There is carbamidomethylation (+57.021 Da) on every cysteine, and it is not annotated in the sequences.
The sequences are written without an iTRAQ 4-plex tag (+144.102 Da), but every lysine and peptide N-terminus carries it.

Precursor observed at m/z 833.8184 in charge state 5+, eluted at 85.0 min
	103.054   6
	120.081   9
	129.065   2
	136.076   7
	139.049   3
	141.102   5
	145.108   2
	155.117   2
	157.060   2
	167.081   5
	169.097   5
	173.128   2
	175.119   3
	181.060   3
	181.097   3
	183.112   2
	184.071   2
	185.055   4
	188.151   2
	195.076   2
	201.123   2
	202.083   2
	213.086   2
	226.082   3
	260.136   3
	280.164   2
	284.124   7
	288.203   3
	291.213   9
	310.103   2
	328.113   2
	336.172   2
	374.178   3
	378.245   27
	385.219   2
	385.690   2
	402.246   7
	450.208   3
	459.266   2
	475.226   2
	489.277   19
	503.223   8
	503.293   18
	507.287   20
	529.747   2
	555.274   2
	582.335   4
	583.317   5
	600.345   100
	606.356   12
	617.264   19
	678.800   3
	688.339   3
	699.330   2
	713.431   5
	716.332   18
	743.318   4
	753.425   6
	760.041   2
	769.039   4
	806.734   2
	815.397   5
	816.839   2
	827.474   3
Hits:
  DNENVVNEYSSELEKHQLYIDETVNSNIPTNLR: 0.90
Error: +1.6 ppm | Explained intensity: 54% | Cleavages seen: 13 of 32 | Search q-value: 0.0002 | Protein: Fibrinogen beta chain (FGB, P02675) | Position in protein: 164-196
Assigned peaks: {"136.076": "imm Y", "145.108": "intact tag", "173.128": "internal TV-28", "175.119": "y1", "183.112": "internal TV-18", "184.071": "internal NS-18", "201.123": "internal TV", "202.083": "internal NS", "260.136": "b1", "288.203": "y2", "374.178": "b2", "385.219": "y3-17", "402.246": "y3", "475.226": "a3", "503.223": "b3", "503.293": "y4", "582.335": "y5-18", "583.317": "y5-17", "600.345": "y5", "617.264": "b4", "688.339": "a5", "713.431": "y6", "716.332": "b5", "815.397": "b6", "827.474": "y7"}

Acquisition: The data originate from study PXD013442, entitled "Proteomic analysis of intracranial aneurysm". The sample is from Homo sapiens. The study examines the proteomic basis of intracranial aneurysm formation, rupture and subsequent cerebral vasospasm. Pooled brain vessel tissue and serum from three patient subgroups with intracranial aneurysm and a control group without cerebrovascular disorder were compared by iTRAQ labelling, with each run holding all four groups. The sample: material: brain vessel tissue; groups in itraq mix: control and three intracranial aneurysm subgroups (pooled). Digestion of the proteins employed trypsin. MS/MS on LTQ Orbitrap, fragmentation by HCD.